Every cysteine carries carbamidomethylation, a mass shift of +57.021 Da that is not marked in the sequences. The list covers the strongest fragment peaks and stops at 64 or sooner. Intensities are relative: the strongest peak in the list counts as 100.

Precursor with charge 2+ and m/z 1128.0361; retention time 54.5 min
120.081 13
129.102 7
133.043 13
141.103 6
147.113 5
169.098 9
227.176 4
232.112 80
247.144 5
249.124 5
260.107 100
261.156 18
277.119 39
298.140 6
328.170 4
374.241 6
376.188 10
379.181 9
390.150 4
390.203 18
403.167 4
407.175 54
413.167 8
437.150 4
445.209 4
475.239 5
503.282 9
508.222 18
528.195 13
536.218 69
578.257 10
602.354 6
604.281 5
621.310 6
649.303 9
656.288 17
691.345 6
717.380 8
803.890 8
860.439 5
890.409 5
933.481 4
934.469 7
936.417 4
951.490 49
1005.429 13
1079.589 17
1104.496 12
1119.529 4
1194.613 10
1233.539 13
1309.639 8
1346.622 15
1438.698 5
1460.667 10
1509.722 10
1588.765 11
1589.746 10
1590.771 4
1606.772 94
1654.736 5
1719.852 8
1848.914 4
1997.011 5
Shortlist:
- CVFELPAEN(deam)DKPHDVEINK	99%
Modifications: deamidation on N9 | Elemental formula: C98H151N25O34S | Theoretical neutral mass: 2254.0576 Da | Bond coverage: 15 of 18 | Protein match: Vesicle-associated membrane protein-associated protein B/C (VAPB, O95292)
Assignments:
- y1 +K, 147.113
- y2 +N, 261.156
- y3 +I, 374.241
- y4 +E, 503.282
- y5 +V, 602.354
- y6 +D, 717.380
- y8 +PH, 951.490
- y9 +K, 1079.589
- y10 +D, 1194.613
- y11 +N(deam), 1309.639
- y13 +AE, 1509.722
- y14 +P, 1606.772
- y14++, 803.890
- y15 +L, 1719.852
- y15++, 860.439
- y16 +E, 1848.914
- b2 +CV, 260.107
- b3 +F, 407.175
- b4 +E, 536.218
- b5 +L, 649.303
- y1-H2O, 129.102
- y8-H2O, 933.481
- y8-NH3, 934.469
- y14-H2O, 1588.765
- y14-NH3, 1589.746
- a1, 133.043
- a2, 232.112
- a3, 379.181
- a4, 508.222
- a5, 621.310
- prec-NH3++, 1119.529
- internal-PA-CO, 141.103
- internal-PA, 169.098
- internal-VF, 247.144
- internal-FE-CO, 249.124
- internal-FE, 277.119
- internal-PAE, 298.140
- internal-VFE, 376.188
- internal-FEL, 390.203
- internal-PAEN(deam), 413.167
- internal-PAEN(deam)D, 528.195
- internal-PHDVE, 578.257
- internal-PAEN(deam)DK, 656.288
- internal-PHDVEI, 691.345
- imm F, 120.081

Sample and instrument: The specimen is from Homo sapiens. Sample details: clinical group: histologically normal; time: adult; material: frontal cortex; extract: basic reversed-phase peptide fractionation; method: basic reversed-phase fractionation, LTQ Orbitrap Elite; fraction: 02. The proteins had been digested by trypsin. Fragmentation mode: HCD.